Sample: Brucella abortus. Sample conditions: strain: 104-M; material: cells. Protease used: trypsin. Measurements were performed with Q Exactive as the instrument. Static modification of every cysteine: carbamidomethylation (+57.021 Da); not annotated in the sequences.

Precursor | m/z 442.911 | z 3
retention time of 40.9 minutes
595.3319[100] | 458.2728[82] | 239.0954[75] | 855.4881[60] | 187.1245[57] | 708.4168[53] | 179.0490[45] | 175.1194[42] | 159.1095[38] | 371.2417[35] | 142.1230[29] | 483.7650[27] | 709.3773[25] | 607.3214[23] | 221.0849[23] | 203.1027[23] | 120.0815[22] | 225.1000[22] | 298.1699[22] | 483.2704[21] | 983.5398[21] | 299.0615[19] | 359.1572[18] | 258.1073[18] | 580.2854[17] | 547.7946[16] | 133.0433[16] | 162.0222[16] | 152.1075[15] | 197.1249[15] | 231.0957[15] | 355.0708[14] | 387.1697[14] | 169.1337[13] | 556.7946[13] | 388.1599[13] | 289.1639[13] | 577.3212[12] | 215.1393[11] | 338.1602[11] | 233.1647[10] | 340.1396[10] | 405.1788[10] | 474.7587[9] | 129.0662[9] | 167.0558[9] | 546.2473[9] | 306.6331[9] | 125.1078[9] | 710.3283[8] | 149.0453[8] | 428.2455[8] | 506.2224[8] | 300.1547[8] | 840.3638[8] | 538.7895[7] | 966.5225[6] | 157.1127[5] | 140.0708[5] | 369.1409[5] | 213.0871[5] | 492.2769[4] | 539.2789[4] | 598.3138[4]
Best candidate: LTEQFLHSPVR
Estimated confidence: 0.99
Not ruled out: none
Mods: none
Formula: C60H95N17O17
Monoisotopic mass: 1325.7092 Da
Matched intensity: 53%
Bond coverage: 9 of 10
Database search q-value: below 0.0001
Protein's organism: Brucella abortus
Precursor neutral mass: 1325.711 Da
Stretches of unproven order: P9-V10
Explained peaks:
595.3319[100] "y5" | 458.2728[82] "y4" | 239.0954[75] "?" | 855.4881[60] "y7" | 187.1245[57] "?" | 708.4168[53] "y6" | 179.0490[45] "?" | 175.1194[42] "y1" | 159.1095[38] "?" | 371.2417[35] "y3" | 142.1230[29] "?" | 483.7650[27] "y8-NH3++" | 709.3773[25] "?" | 607.3214[23] "y10++" | 221.0849[23] "?" | 203.1027[23] "?" | 120.0815[22] "Imm-F" | 225.1000[22] "internal HS" | 298.1699[22] "y5++" | 483.2704[21] "y8-H2O++" | 983.5398[21] "y8" | 299.0615[19] "?" | 359.1572[18] "internal TEQ" | 258.1073[18] "internal EQ" | 580.2854[17] "?" | 547.7946[16] "y9-H2O++" | 133.0433[16] "?" | 162.0222[16] "?" | 152.1075[15] "?" | 197.1249[15] "?" | 231.0957[15] "?" | 355.0708[14] "?" | 387.1697[14] "internal EQF-H2O" | 169.1337[13] "?" | 556.7946[13] "y9++" | 388.1599[13] "?" | 289.1639[13] "y5-H2O++" | 577.3212[12] "y5-H2O" | 215.1393[11] "b2" | 338.1602[11] "?" | 233.1647[10] "?" | 340.1396[10] "?" | 405.1788[10] "internal EQF" | 474.7587[9] "?" | 129.0662[9] "?" | 167.0558[9] "?" | 546.2473[9] "?" | 306.6331[9] "?" | 125.1078[9] "?" | 710.3283[8] "?" | 149.0453[8] "?" | 428.2455[8] "y7++" | 506.2224[8] "internal TEQF" | 300.1547[8] "?" | 840.3638[8] "?" | 538.7895[7] "?" | 966.5225[6] "y8-NH3" | 157.1127[5] "?" | 140.0708[5] "?" | 369.1409[5] "?" | 213.0871[5] "?" | 492.2769[4] "y8++" | 539.2789[4] "?" | 598.3138[4] "y10-H2O++"